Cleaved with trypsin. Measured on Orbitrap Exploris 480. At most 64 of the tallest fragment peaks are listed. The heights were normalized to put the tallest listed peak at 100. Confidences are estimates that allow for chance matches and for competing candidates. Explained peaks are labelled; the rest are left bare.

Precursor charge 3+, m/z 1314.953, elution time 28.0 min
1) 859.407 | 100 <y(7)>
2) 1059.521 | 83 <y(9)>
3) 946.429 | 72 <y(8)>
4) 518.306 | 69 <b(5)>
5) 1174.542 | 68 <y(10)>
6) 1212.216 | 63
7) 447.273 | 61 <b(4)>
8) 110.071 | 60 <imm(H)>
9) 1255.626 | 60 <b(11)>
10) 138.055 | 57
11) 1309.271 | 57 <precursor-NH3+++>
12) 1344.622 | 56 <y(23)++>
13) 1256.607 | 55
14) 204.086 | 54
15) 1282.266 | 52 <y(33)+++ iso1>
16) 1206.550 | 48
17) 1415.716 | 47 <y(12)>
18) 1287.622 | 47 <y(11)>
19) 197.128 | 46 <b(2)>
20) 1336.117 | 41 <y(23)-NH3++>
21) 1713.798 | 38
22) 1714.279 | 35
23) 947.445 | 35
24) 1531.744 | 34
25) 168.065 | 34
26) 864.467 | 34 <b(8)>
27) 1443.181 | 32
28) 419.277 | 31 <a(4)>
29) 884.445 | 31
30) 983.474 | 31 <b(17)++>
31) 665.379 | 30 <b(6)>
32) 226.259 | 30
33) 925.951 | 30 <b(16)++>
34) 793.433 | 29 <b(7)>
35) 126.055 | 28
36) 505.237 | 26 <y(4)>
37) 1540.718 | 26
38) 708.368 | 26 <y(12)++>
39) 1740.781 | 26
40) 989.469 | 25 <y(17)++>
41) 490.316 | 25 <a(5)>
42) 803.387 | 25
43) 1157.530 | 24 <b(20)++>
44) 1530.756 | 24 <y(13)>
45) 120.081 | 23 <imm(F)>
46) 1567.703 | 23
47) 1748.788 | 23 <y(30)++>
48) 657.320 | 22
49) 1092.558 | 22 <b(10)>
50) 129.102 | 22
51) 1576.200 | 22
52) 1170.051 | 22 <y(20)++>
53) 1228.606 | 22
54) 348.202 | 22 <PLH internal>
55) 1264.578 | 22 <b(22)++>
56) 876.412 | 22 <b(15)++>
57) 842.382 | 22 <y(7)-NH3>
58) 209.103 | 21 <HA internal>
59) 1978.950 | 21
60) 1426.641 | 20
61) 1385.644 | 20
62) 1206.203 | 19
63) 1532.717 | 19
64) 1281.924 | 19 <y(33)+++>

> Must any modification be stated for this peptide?
Yes. Reportable: carbamidomethylation on C18.

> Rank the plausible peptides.
VPLHAFQANNYPHDFVDC[+57.0215]STVDKLDLSPWASREN - high, 99%